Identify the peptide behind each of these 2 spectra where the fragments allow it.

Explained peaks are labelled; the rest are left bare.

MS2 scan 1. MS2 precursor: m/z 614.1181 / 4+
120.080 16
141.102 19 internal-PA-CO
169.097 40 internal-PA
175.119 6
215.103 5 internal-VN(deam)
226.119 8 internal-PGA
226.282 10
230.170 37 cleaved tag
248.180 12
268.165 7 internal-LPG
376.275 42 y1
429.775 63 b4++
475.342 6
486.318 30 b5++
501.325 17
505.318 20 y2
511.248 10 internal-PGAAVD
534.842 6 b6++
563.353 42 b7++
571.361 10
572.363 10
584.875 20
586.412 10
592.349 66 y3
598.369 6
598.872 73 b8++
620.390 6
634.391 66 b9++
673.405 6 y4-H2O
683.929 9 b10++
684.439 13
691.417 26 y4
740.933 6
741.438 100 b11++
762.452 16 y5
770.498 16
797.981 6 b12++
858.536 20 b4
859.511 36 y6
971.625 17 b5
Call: (tmt)-K(tmt)GVN(deam)LPGAAVDLPAVSEK(tmt) (0.95)
Modifications: a TMT 6/10/11-plex tag on the N-terminus, a TMT 6/10/11-plex tag on K1, deamidation on N4 and a TMT 6/10/11-plex tag on K18
Explained intensity: 83%
Bonds covered: 14 of 17

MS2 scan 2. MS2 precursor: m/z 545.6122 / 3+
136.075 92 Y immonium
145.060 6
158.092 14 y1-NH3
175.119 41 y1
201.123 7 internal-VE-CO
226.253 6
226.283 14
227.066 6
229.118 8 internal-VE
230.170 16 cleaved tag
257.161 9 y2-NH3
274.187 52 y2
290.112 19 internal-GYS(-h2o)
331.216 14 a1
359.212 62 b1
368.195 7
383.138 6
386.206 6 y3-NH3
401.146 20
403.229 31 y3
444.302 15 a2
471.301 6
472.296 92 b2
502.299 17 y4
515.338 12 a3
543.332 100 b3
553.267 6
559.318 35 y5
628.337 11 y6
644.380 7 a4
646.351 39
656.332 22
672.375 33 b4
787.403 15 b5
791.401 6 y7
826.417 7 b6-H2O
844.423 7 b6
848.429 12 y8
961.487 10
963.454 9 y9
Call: (tmt)-ELAEDGYS(-h2o)GVEVR (0.45); something unlisted (0.55)

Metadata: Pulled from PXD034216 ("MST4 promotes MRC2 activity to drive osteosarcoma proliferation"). Taxon: Homo sapiens. Sample conditions: strain: SaOS-2; material: osteosarcoma cells; tmt mix: MST4 overexpression and empty vector control, three replicates each. Peptides were produced with trypsin as the protease. Run on Orbitrap Fusion, fragmented with HCD.